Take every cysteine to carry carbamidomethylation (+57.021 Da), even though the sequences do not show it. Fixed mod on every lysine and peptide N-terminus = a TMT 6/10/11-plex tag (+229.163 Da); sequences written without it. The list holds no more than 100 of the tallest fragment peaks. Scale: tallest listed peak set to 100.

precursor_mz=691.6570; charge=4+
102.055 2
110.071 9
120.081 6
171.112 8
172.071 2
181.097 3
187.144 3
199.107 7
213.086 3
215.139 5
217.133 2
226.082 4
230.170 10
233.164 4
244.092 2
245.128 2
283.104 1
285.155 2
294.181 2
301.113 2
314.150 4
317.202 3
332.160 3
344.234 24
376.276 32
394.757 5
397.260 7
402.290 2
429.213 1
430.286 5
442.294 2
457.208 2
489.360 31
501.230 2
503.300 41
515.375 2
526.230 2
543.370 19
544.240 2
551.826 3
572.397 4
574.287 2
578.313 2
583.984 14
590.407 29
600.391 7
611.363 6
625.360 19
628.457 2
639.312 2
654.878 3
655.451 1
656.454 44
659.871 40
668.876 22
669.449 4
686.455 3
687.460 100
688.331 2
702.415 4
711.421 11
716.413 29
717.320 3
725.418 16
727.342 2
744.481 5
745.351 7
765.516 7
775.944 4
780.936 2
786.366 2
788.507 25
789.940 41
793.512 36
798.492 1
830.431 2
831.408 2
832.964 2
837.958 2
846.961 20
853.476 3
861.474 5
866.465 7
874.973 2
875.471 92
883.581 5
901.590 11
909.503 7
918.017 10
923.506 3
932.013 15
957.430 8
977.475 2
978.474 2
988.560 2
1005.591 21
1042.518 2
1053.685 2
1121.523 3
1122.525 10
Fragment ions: 102.055 -> Imm-E | 110.071 -> Imm-H | 120.081 -> Imm-F | 171.112 -> internal GL | 172.071 -> internal NG | 181.097 -> internal TP-18 | 187.144 -> internal LT-28 | 199.107 -> internal TP | 213.086 -> internal PD | 215.139 -> internal LT | 217.133 -> internal PF-28 | 226.082 -> internal EN-18 | 230.170 -> tag ion | 244.092 -> internal EN | 245.128 -> internal PF | 283.104 -> internal ENG-18 | 285.155 -> internal NGL | 301.113 -> internal ENG | 314.150 -> internal PFS-18 | 317.202 -> b1 | 332.160 -> internal PFS | 344.234 -> y4^2 | 376.276 -> y1 | 394.757 -> y5^2 | 397.260 -> b5^2 | 402.290 -> a2 | 430.286 -> b2 | 442.294 -> y6-18^2 | 457.208 -> internal PDPF | 489.360 -> y2 | 503.300 -> b7^2 | 515.375 -> a3 | 543.370 -> b3 | 544.240 -> internal PDPFS | 551.826 -> b8^2 | 572.397 -> y3-18 | 574.287 -> internal PFSIE | 590.407 -> y3 | 625.360 -> b9^2 | 628.457 -> a4 | 656.454 -> b4 | 659.871 -> b10-18^2 | 668.876 -> b10^2 | 669.449 -> y4-18 | 687.460 -> y4 | 688.331 -> internal PFSIEN | 716.413 -> b11-18^2 | 725.418 -> b11^2 | 765.516 -> a5 | 780.936 -> b12-18^2 | 788.507 -> y5 | 789.940 -> b12^2 | 793.512 -> b5 | 837.958 -> b13-18^2 | 846.961 -> b13^2 | 866.465 -> b14-18^2 | 875.471 -> b14^2 | 883.581 -> y6-18 | 901.590 -> y6 | 923.506 -> b15-17^2 | 932.013 -> b15^2 | 988.560 -> b16^2 | 1005.591 -> b7 | 1053.685 -> y8-18
Leading candidate: SILLHPDPFSIENGLLTPTLK (confidence 0.99)
Chemical formula: C123[13C]8H213N27[15N]2O35
Calculated mass: 2762.5988 Da
Precursor error: +0.0 ppm
Matched intensity: 86%
Cleavages seen: 19 of 20
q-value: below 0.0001
Protein's organism: Felis catus
Neutral mass: 2762.599 Da
Order not shown by the fragments: P6-D7

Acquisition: Organism of origin: Felis catus. The sample: material: kidney medulla. Proteolysis was carried out with trypsin. The instrument in this experiment was Orbitrap Fusion Lumos.